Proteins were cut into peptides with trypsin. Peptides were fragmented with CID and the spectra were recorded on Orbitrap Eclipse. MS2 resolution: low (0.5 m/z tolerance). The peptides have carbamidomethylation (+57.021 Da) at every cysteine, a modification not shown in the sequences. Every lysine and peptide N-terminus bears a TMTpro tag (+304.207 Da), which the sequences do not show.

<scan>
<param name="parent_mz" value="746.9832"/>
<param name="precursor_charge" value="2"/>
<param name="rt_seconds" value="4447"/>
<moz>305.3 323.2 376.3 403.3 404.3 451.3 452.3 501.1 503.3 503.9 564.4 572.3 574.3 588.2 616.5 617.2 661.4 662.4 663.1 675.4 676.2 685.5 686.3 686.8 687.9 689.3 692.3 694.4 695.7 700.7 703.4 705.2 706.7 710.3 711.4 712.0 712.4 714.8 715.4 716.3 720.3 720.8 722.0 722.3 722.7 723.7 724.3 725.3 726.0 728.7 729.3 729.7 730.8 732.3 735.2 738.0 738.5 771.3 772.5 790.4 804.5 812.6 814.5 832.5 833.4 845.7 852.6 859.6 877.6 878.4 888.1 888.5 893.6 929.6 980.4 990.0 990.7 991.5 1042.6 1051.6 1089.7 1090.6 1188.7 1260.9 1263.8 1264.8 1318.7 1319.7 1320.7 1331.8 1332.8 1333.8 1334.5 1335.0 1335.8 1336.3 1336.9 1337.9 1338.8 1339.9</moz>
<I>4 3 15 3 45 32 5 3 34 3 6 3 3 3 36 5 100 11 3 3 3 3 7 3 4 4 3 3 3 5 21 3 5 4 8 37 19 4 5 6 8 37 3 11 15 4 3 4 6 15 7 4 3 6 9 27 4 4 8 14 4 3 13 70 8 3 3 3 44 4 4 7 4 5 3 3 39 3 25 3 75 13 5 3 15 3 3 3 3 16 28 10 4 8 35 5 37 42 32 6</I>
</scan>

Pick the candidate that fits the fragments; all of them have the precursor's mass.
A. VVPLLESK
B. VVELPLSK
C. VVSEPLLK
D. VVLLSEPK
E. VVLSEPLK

E fits best. Ion matches (b and y): 7 for A, 6 for B, 9 for C, 9 for D and 14 for E.

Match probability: 99%
Annotation: 661.4 [y3]; 1089.7 [y7]; 832.5 [b5]; 404.3 [b1]; 877.6 [y5]; 990.7 [y6]; 616.5 [b3]; 503.3 [b2]; 451.3 [y1]; 738.0 [p-H2O++]; 1042.6 [b7]; 703.4 [b4]; 376.3 [a1]; 790.4 [y4]; 814.5 [b5-H2O]; 1090.6 [y7 isotope]; 662.4 [y3 isotope]; 772.5 [y4-H2O]; 833.4 [b5 isotope]; 564.4 [y2]; 929.6 [b6]; 452.3 [y1 isotope]; 878.4 [y5 isotope]; 804.5 [a5]; 991.5 [y6 isotope]; 685.5 [b4-H2O]; 859.6 [y5-H2O]